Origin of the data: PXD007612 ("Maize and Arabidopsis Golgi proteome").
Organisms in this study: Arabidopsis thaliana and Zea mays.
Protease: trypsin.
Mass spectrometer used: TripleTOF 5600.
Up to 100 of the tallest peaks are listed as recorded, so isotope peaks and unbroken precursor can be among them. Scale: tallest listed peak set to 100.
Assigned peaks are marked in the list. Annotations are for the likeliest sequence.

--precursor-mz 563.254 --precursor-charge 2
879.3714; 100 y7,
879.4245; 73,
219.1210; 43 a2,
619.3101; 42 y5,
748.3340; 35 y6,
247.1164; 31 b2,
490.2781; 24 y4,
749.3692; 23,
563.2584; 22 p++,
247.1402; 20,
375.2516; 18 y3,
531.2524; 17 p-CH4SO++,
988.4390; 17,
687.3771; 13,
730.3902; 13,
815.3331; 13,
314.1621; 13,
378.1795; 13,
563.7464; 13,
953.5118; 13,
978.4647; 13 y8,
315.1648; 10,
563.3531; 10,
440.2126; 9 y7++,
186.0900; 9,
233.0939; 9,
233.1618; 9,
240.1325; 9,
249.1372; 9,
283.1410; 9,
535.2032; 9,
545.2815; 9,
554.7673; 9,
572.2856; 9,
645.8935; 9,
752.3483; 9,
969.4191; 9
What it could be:
1) M[Oxidation]VMEEDLSR (prob. 99%)
Modifications: oxidation on M1 | Formula: C44H76N12O18S2 | Theoretical neutral mass: 1124.4842 Da | Bond coverage: 6 of 8 | Measured neutral mass: 1124.493 Da